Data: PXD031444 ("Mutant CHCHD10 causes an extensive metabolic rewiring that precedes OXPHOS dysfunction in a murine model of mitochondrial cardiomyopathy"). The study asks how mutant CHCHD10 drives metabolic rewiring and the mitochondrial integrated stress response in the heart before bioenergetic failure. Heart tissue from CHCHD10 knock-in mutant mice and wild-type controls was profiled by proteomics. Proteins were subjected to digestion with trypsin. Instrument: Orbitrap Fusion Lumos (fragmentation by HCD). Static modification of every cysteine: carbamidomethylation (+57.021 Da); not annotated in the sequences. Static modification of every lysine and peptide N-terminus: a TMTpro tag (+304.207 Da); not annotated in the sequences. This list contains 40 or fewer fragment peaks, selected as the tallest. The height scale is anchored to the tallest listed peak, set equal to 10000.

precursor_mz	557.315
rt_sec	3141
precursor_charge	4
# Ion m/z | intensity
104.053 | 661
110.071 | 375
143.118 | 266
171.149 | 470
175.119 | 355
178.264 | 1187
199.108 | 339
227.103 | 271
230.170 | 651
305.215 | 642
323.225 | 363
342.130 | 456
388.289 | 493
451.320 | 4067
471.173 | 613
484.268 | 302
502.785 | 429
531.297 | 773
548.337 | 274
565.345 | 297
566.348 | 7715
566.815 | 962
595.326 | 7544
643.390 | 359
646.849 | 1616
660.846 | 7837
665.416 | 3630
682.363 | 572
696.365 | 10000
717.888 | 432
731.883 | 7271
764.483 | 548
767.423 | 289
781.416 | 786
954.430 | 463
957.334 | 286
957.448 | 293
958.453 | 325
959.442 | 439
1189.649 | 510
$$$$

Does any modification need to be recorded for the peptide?
No modifications to list.

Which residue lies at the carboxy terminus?
K (lysine).

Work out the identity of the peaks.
{"104.053": "Imm-M", "305.215": "tag ion", "451.320": "y1", "502.785": "b6++", "531.297": "b7++", "548.337": "y2-H2O", "566.348": "y2", "566.815": "b8++", "595.326": "b9++", "660.846": "b10++", "665.416": "y3", "696.365": "b11++", "731.883": "b12++", "764.483": "y4", "781.416": "b13++", "1189.649": "b9"}

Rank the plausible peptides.
RAAQLCGAGMAAVVDK [very strong]

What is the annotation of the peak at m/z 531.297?
m/z 531.297 is identified as b7++, representing the first 7 residues (RAAQLCG), charge 2+.

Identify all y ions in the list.
y1, y2, y3 and y4.

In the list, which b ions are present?
b6, b7, b8, b9, b10, b11, b12 and b13.